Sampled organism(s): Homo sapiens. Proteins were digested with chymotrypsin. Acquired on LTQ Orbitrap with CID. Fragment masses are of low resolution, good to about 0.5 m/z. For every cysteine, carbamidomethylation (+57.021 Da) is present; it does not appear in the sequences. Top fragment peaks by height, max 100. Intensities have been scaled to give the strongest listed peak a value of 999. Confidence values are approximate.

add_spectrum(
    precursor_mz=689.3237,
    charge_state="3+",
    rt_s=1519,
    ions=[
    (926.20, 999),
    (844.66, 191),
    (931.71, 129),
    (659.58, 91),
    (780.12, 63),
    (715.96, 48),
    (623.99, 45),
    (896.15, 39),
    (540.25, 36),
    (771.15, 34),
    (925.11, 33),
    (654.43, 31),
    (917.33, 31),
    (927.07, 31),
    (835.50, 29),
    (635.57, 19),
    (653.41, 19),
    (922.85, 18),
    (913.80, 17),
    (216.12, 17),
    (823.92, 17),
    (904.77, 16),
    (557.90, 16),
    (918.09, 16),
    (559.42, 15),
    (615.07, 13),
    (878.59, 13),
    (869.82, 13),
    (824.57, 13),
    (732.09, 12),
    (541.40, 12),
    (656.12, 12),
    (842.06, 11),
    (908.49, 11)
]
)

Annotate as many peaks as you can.
y10^2+ = 623.99, y11^2+ = 659.58, y12^2+ = 715.96, y13^2+ = 780.12, y14^2+ = 844.66, y15^2+ = 926.20, b15^2+ = 896.15, b16^2+ = 931.71, y14-H2O^2+ = 835.50

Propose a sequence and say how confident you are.
SQYEQLAEQNRKDAEAW - firm, 99%